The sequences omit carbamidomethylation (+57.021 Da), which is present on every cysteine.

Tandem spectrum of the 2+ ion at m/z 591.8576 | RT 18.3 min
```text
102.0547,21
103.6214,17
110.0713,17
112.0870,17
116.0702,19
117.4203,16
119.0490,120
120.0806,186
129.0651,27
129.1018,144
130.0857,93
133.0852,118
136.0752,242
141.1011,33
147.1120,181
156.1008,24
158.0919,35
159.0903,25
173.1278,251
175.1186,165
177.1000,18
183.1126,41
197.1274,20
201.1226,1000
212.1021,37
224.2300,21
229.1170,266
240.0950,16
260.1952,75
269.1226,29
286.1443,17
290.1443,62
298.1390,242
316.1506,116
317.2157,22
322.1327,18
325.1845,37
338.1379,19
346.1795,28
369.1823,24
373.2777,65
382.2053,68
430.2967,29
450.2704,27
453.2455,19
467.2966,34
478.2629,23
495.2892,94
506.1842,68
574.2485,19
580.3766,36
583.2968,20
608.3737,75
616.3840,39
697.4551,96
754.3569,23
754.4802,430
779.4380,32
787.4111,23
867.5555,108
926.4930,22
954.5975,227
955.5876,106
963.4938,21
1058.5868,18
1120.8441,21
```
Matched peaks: y1 at 147.1120; y2 at 260.1952; y3 at 373.2777; y6 at 697.4551; y7 at 754.4802; y8 at 867.5555; y9 at 954.5975; b2 at 229.1170; b3 at 316.1506; b6 at 583.2968; y1-H2O at 129.1018; y1-NH3 at 130.0857; b3-H2O at 298.1390; a2 at 201.1226; int. PN at 212.1021; int. GPN at 269.1226; int. PNI at 325.1845; int. IGPN at 382.2053
Peptide matches:
1) DISIGPNILIK	99%
PTMs: none
Chemical formula: C54H95N13O16
Error: -1.1 ppm
Bonds covered: 8 of 10
Protein match: Probable isoleucine--tRNA ligase, mitochondrial (mileS, Q54CE4)
Position in protein: 699-709
Precursor neutral mass: 1181.701 Da

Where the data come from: The study covers Dictyostelium discoideum and Salmonella enterica subsp. enterica serovar Typhimurium str. 14028S. The study asks how the Salmonella Typhimurium effectors SopB and SifA remodel the Salmonella-containing vacuole in the amoeba Dictyostelium discoideum. Fractions enriched in the vacuoles were isolated from amoebae infected with wild-type, sopB or sifA bacteria and analysed by gel-fractionated shotgun proteomics. Sample conditions: fraction: gel slice 3. The sample was digested using trypsin. Spectra from Q Exactive, fragmentation method HCD.